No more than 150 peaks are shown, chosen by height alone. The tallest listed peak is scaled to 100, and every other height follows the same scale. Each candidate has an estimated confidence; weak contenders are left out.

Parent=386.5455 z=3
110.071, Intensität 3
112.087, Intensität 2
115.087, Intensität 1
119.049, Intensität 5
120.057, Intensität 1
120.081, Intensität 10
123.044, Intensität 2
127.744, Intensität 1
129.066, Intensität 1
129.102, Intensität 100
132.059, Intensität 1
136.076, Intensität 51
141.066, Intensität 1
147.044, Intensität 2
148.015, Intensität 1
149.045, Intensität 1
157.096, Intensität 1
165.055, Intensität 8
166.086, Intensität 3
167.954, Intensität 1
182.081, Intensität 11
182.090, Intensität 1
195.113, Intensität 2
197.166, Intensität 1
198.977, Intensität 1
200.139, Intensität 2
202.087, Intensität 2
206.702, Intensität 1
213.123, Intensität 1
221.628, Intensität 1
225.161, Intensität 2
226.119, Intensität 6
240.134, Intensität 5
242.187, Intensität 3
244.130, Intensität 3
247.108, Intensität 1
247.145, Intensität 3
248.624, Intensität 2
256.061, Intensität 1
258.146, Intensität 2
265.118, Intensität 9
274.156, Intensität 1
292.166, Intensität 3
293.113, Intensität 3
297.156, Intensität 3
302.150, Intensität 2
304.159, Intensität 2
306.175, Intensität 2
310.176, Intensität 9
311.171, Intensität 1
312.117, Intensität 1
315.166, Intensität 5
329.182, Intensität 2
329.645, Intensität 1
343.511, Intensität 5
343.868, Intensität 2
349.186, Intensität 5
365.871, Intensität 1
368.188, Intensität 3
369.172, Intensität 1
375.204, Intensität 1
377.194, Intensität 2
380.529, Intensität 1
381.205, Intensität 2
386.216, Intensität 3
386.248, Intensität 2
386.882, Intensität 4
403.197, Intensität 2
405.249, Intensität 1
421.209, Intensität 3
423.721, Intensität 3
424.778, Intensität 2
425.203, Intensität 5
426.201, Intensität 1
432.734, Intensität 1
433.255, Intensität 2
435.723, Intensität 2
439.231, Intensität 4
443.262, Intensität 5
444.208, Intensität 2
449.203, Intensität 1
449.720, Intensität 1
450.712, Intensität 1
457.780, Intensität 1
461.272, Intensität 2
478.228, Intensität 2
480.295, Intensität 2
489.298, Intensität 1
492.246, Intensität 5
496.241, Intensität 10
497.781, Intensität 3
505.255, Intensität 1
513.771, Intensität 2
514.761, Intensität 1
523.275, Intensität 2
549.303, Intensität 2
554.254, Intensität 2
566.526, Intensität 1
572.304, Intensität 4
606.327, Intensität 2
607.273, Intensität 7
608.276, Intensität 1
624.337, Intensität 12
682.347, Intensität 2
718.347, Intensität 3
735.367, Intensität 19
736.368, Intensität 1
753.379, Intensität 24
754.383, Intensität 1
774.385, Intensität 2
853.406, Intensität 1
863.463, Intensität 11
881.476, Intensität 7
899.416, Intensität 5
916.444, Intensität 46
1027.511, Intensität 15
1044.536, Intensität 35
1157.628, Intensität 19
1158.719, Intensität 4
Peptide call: LKYEKADKY (0.99)
Mods: none
Elemental formula: C54H84N12O16
Monoisotopic mass: 1156.6128 Da
Matched intensity: 55%
Backbone bonds with an ion: 8 of 8
Protein: NADPH oxidase 1 (NOX1, Q9Y5S8)
Residues: 31-39
Species: Homo sapiens
Explained peaks: 182.081 y1 +Y | 310.176 y2 +K | 425.203 y3 +D | 496.241 y4 +A | 248.624 y4 2+ | 624.337 y5 +K | 753.379 y6 +E | 377.194 y6 2+ | 916.444 y7 +Y | 1044.536 y8 +K | 242.187 b2 +LK | 405.249 b3 +Y | 292.166 y2-H2O | 478.228 y4-H2O | 606.327 y5-H2O | 304.159 y5-NH3 2+ | 735.367 y6-H2O | 368.188 y6-H2O 2+ | 899.416 y7-NH3 | 449.720 y7-H2O 2+ | 1027.511 y8-NH3 | 513.771 y8-H2O 2+ | 225.161 b2-NH3 | 1157.628 precursor | 200.139 int. KA | 240.134 int. EK-H2O | 244.130 int. DK | 258.146 int. EK | 265.118 int. YE-CO | 293.113 int. YE | 311.171 int. EKA-H2O | 315.166 int. KAD | 329.182 int. EKA | 403.197 int. KYE-H2O | 421.209 int. KYE | 443.262 int. KADK | 444.208 int. EKAD | 492.246 int. YEKA | 549.303 int. KYEK | 136.076 imm. Y | 736.368 y6-H2O iso1 | 754.383 y6 iso1

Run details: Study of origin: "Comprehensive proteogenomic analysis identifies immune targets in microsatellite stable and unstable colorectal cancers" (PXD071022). Organism of origin: Homo sapiens. Experimental condition: material: primary tumor tissue (colon); clinical group: colorectal adenocarcinoma; extract: HLA class I peptides (W6/32 immunoprecipitation). Data were acquired on peptides that had not been treated with a protease. The mass spectrometer used for acquisition was Orbitrap Ascend.